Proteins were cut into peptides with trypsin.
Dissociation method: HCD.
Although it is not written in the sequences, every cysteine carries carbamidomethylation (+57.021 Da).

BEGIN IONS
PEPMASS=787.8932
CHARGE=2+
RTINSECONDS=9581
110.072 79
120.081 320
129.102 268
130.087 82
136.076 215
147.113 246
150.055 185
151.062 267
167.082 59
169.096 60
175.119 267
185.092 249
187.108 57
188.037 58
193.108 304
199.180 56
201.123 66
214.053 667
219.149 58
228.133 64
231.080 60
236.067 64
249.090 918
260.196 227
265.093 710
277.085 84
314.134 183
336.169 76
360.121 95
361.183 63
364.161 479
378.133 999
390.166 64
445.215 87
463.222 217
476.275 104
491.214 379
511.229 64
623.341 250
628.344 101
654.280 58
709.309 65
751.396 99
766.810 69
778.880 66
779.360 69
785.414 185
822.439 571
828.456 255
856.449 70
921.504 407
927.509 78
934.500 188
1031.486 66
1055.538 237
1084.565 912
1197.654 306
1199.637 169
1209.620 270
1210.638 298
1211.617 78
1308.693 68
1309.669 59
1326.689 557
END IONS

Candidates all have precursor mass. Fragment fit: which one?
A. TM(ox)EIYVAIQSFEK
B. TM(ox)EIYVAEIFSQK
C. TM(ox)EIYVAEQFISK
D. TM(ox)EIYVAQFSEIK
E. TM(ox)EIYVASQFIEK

D = TM(ox)EIYVAQFSEIK. A count of matched b and y ions gives 11 for A, 11 for B, 11 for C, 14 for D and 11 for E.

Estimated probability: 0.99
Identified fragments: 378.133 = b3, 249.090 = b2, 1084.565 = y9, 822.439 = y7, 1326.689 = y11, 921.504 = y8, 491.214 = b4, 120.081 = immonium F, 1197.654 = y10, 129.102 = y1-H2O, 623.341 = y5, 185.092 = b2-CH4SO, 147.113 = y1, 260.196 = y2, 463.222 = a4, 136.076 = immonium Y, 314.134 = b3-CH4SO, 476.275 = y4, 751.396 = y6, 360.121 = b3-H2O, 277.085 = internal-M(ox)E, 130.087 = y1-NH3, 1308.693 = y11-H2O, 778.880 = prec-H2O 2+, 390.166 = internal-M(ox)EI, 231.080 = b2-H2O, 1309.669 = y11-NH3, 654.280 = b5